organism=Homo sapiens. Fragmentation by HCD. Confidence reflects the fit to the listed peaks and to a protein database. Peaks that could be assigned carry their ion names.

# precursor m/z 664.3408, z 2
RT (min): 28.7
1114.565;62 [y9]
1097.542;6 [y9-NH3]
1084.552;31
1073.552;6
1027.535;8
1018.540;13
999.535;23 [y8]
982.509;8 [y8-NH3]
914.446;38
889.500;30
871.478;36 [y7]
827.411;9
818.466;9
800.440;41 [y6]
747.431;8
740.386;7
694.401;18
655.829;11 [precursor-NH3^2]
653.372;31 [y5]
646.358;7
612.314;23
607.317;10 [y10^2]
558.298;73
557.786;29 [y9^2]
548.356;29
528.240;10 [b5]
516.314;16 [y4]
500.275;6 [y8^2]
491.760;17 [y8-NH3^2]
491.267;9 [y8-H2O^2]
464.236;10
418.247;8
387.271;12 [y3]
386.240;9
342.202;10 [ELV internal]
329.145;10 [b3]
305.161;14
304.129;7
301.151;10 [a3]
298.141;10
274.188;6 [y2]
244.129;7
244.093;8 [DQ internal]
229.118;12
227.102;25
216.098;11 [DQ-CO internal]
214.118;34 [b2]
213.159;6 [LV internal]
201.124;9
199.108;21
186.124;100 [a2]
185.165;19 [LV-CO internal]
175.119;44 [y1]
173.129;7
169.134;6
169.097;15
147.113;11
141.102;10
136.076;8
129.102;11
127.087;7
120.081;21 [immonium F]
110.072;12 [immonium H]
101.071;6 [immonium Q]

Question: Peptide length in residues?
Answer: 11 residues in total.

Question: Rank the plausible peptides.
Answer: NVDQAFHELVR 99%

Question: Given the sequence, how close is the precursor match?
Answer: The error is -0.8 ppm, given a calculated m/z of 664.3413.

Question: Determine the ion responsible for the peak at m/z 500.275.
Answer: mz=500.275; ion=y8^2; description=the last 8 residues (QAFHELVR), charge 2+

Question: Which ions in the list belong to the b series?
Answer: b2, b3 and b5.